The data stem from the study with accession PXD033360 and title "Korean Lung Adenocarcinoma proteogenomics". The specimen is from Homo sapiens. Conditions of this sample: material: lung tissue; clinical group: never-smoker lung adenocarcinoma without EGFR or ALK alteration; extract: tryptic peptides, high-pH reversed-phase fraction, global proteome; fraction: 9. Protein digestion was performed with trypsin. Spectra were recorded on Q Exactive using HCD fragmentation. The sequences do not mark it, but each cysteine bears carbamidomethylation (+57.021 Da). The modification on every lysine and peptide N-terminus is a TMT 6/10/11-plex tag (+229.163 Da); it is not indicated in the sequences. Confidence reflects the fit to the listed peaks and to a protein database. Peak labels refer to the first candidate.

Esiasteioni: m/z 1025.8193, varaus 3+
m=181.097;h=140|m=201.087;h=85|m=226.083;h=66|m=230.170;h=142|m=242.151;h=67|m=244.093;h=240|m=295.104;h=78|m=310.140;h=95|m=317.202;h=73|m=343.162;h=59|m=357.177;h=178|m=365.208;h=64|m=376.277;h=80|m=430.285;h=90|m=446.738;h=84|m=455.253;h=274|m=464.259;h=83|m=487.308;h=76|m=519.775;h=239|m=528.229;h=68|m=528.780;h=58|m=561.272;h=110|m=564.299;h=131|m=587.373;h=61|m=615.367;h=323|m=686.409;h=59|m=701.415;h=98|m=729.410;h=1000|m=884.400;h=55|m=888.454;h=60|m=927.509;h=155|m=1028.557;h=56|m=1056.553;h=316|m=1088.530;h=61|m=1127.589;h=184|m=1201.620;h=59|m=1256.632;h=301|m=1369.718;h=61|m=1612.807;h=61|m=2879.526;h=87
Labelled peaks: b1 +S 317.202, b2 +L 430.285, b3 +G 487.308, b4 +Q 615.367, b5 +N 729.410, b7 +PT 927.509, b8 +E 1056.553, b9 +A 1127.589, b10 +E 1256.632, b11 +L 1369.718, b13 +QD 1612.807, a4 587.373, a5 701.415, a8 1028.557, int(EA) 201.087, int(LQ) 242.151, int(QD) 244.093, int(NEV) 343.162, int(LQD) 357.177, int(PTEAE) 528.229, tag ion 230.170
Proposed sequence: SLGQNPTEAELQDMINEVDADGNGTID
Confidence: 90%
Other possibilities: nothing close
Modified residues: only the fixed ones; Calculated monoisotopic mass: 3074.4189 Da; Mass error: +5.6 ppm; Bonds covered: 11 of 26; Protein: Calmodulin-1 (CALM1, P0DP23); Location: 39-65; Species: Homo sapiens; Peptide ends: one end was not made by the enzyme